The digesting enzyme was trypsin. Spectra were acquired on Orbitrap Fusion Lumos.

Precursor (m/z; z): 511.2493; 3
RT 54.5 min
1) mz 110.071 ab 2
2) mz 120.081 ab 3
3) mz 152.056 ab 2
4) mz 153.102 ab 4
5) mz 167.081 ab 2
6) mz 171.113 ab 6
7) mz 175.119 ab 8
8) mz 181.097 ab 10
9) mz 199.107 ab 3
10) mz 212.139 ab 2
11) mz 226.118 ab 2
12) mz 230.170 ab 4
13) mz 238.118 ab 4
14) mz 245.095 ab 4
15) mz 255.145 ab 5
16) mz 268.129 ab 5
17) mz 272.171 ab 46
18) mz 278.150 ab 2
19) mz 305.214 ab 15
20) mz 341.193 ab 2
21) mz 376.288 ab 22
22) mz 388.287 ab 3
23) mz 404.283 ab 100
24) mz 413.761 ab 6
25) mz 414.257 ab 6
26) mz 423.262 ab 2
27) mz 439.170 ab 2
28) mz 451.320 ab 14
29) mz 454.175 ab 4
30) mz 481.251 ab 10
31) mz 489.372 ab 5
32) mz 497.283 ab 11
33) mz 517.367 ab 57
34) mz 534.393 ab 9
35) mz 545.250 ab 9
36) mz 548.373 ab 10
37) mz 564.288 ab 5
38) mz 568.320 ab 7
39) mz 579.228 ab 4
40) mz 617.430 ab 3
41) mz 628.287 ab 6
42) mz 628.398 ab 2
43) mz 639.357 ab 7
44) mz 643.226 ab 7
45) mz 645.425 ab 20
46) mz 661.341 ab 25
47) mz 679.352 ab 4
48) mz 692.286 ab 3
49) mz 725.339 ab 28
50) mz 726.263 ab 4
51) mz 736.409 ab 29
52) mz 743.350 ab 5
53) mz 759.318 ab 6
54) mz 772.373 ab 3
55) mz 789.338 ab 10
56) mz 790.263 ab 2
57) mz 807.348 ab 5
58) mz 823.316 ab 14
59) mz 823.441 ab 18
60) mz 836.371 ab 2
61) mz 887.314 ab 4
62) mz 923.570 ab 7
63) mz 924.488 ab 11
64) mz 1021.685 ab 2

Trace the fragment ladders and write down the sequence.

Precursor m/z = 511.2493, charge = 3+, neutral mass = 1530.726 Da.

Take water plus a proton (19.018) as the start and read the y series from the C-terminus:
y1 175.119: +156.101 = R
y2 272.171: +97.052 = P
y3 439.170: +166.999 = S(+79.97)
y5 643.226: +204.056 = a gap that fits G + M(+15.99) (order open)
y6 790.263: +147.037 = M(+15.99)
y7 887.314: +97.051 = P
Remainder from the last y ion to MH+: 644.42 = a gap, left open

b series, read from the N-terminus, starting from a proton (1.007):
b1 404.283: +403.276 = V with the terminal +304.21
b2 517.367: +113.084 = L/I
b3 645.425: +128.058 = Q

The steps fix (+304.21)-VLQPM(+15.99){204.056}S(+79.97)PR, where a mass stands for residues that they leave open. I and L are not distinguished.

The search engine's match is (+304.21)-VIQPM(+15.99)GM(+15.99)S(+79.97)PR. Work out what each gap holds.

The gap of 204.056 is GM(+15.99), calculated 204.057.
Peptide mass: 1530.726 Da (calculated).

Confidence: confident
Labelled peaks:
175.119 y1+
226.118 int QP
245.095 int PM(+15.99)
255.145 y2-NH3+
272.171 y2+
305.214 intact tag
341.193 y3-H3PO4+
376.288 a1+
404.283 b1+
439.170 y3+
489.372 a2+
517.367 b2+
545.250 y5-H3PO4+
579.228 y5-CH4SO+
617.430 a3+
628.398 b3-NH3+
643.226 y5+
645.425 b3+
692.286 y6-H3PO4+
726.263 y6-CH4SO+
789.338 y7-H3PO4+
790.263 y6+
823.316 y7-CH4SO+
887.314 y7+